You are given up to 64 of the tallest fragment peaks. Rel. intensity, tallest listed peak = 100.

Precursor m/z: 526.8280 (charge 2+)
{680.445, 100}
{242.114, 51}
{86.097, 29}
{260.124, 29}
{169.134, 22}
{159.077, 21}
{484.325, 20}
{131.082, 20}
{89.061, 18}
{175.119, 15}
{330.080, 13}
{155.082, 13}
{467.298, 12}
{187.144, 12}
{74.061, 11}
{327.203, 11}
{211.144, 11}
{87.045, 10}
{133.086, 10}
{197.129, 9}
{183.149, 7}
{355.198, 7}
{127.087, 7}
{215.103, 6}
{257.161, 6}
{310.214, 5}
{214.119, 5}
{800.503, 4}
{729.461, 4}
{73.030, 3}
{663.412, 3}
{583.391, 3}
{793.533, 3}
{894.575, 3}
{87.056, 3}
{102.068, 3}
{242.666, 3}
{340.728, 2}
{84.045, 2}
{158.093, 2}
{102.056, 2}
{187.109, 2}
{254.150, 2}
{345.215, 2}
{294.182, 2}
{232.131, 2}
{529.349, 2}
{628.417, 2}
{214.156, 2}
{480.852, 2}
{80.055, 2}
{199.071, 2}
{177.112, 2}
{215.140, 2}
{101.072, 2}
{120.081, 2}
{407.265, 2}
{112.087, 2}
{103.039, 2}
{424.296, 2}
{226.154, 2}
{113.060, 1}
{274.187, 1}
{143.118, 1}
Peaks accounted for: 175.119 y1 | 274.187 y2 | 484.325 y4 | 583.391 y5 | 680.445 y6 | 340.728 y6^2+ | 793.533 y7 | 894.575 y8 | 159.077 b2 | 260.124 b3 | 158.093 y1-NH3 | 257.161 y2-NH3 | 467.298 y4-NH3 | 663.412 y6-NH3 | 242.114 b3-H2O | 355.198 b4-H2O | 131.082 a2 | 232.131 a3 | 169.134 PV-CO internal | 183.149 IP-CO internal | 187.144 TI-CO internal | 197.129 PV internal | 211.144 IP internal | 215.140 TI internal | 294.182 PVP internal | 310.214 IPV internal | 407.265 IPVP internal | 74.061 imm. T | 86.097 imm. L/I | 112.087 imm. R-NH3
Best candidate: SATIPVPIVR
Confidence: 99%
Other candidates: -
Mods: none
Elemental formula: C48H85N13O13
Backbone bonds with an ion: 7 of 9
Precursor neutral mass: 1051.641 Da
Order taken from the database: S1-A2, P7-I8
Probably mixed in: GPVATVLIQR [z=2] - 155.082 b2 | 254.150 b3 | 529.349 y4 | 628.417 y5 | 729.461 y6 | 800.503 y7

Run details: Species of origin: Mycolicibacterium smegmatis MC2 155. Protease: trypsin. Mass spectrometer used: Q Exactive.